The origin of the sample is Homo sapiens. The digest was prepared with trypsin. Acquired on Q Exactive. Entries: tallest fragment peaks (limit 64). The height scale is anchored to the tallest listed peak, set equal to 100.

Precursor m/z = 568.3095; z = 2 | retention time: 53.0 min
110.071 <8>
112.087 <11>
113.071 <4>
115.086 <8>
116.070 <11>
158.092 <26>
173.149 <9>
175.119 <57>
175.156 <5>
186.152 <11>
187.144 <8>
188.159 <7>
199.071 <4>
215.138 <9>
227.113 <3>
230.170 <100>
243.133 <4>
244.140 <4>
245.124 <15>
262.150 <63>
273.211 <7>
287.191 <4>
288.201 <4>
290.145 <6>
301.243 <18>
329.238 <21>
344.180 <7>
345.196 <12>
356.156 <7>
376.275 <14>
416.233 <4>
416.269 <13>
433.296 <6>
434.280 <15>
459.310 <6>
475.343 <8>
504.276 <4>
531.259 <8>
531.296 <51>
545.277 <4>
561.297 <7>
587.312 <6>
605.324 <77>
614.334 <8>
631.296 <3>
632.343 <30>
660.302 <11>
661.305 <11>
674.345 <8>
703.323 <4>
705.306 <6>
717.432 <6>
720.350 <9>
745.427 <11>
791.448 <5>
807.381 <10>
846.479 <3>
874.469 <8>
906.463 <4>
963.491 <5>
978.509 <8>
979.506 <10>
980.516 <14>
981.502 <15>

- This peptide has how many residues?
  The peptide has 8 residues.

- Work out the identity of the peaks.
    175.119 y1 +R
  262.150 y2 +S
  504.276 y4 +LE
  605.324 y5 +T
  720.350 y6 +N(+0.98)
  807.381 y7 +S
  329.238 b1 +(+229.16)-V
  416.269 b2 +S
  531.296 b3 +N(+0.98)
  632.343 b4 +T
  745.427 b5 +L
  874.469 b6 +E
  158.092 y1-NH3
  244.140 y2-H2O
  245.124 y2-NH3
  587.312 y5-H2O
  703.323 y6-NH3
  614.334 b4-H2O
  301.243 a1
  717.432 a5
  846.479 a6
  187.144 internal TL-CO
  215.138 internal TL
  243.133 internal LE
  344.180 internal TLE
  112.087 R-NH3 immonium
  230.170 tag ion

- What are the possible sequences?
  - (+229.16)-VSN(+0.98)TLESR | 99%

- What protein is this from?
  V-type proton ATPase subunit E 1 (ATP6V1E1, P36543), residues 192 to 199; it is shared, with other genes numbering 1.

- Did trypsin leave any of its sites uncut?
  Missed sites: 0.

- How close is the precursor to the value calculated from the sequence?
  The calculated m/z is 568.3115, so the error is -3.4 ppm.